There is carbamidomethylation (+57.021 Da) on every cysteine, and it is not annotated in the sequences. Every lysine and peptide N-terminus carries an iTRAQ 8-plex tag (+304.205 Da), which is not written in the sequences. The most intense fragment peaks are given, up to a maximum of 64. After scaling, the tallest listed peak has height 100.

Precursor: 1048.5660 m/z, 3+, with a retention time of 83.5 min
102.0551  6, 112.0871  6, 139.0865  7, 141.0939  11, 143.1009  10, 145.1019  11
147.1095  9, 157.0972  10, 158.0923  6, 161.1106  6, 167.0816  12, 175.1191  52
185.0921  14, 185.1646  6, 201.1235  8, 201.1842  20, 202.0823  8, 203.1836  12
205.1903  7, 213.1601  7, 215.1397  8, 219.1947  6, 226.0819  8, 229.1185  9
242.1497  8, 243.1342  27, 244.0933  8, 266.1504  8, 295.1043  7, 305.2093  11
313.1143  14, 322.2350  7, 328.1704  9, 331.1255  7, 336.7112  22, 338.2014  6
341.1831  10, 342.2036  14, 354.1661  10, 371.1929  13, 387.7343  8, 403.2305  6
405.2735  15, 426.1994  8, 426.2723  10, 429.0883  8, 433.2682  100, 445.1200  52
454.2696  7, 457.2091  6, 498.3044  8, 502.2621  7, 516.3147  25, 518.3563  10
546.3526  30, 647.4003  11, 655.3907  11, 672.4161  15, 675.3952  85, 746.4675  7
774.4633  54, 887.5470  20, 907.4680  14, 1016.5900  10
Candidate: QLEVIENSIPSVGLVEESEDRLVER
Confidence: firm
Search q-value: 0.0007; Order not shown by the fragments: N7-I9, P10-E17, S18-D20, V23-E24
Fragment assignments:
433.2682 b1
675.3952 b3
774.4633 b4
175.1191 y1
546.3526 b2
243.1342 LE internal
516.3147 y4
336.7112 y5(2+)
887.5470 b5
405.2735 a1
672.4161 y5
313.1143 ENS-H2O internal
907.4680 y16(2+)
342.2036 LEV internal
185.0921 PS internal
167.0816 PS-H2O internal
655.3907 y5-NH3
305.2093 cleaved tag
647.4003 a3
518.3563 a2
1016.5900 b6
157.0972 VG internal
341.1831 PSVG internal
229.1185 EV internal
244.0933 EN internal
498.3044 y4-H2O
226.0819 EN-H2O internal
202.0823 NS internal
201.1235 SI internal
215.1397 LE-CO internal
746.4675 a4
502.2621 y8(2+)
454.2696 PSVGL internal
331.1255 ENS internal
213.1601 VI internal
112.0871 imm R-NH3
185.1646 VI-CO internal
403.2305 y3
102.0551 imm E
158.0923 y1-NH3

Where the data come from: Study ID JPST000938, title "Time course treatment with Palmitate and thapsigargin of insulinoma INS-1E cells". In terms of species, the sample is from Rattus rattus. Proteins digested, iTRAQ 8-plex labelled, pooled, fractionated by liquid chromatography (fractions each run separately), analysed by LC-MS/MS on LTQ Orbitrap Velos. Sample conditions: material: INS-1E insulinoma cells; strain: INS-1E. Peptides were produced with trypsin as the protease. Measured on LTQ Orbitrap Velos (HCD).